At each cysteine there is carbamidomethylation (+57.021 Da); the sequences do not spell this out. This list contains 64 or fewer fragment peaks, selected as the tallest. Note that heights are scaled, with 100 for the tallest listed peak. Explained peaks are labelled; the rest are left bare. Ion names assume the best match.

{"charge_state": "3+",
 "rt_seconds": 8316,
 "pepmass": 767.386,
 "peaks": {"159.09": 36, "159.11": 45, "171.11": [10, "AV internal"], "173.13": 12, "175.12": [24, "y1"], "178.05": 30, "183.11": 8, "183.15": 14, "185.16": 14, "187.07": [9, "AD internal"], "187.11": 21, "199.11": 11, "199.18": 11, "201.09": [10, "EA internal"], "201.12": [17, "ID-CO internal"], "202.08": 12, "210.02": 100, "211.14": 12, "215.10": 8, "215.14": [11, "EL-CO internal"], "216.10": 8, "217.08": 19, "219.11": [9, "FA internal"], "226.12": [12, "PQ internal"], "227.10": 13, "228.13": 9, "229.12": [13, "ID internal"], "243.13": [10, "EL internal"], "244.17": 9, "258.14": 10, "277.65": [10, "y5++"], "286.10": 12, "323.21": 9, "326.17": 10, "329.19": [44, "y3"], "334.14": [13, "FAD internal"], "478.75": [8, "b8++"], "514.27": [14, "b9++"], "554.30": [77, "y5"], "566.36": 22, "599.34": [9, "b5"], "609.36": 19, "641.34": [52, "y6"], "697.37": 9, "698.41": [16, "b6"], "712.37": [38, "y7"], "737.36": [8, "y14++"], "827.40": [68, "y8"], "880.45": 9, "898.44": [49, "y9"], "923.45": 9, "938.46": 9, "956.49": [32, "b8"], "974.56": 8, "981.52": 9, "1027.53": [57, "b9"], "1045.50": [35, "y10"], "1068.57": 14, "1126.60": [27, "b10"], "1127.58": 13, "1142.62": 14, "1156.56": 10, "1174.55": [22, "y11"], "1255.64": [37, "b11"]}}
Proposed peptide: KIDELVEEAVEFADASPQPGR (confidence 99%)
Modified residues: none | Calculated monoisotopic mass: 2299.1332 Da | Share of listed intensity explained: 56% | Backbone bonds with an ion: 14 of 20 | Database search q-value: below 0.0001

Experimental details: The biological source of the sample is Arabidopsis thaliana. Experimental condition: material: seedlings, GFP immunoprecipitate. Proteolysis was carried out with trypsin. Spectra were acquired on Q Exactive Plus.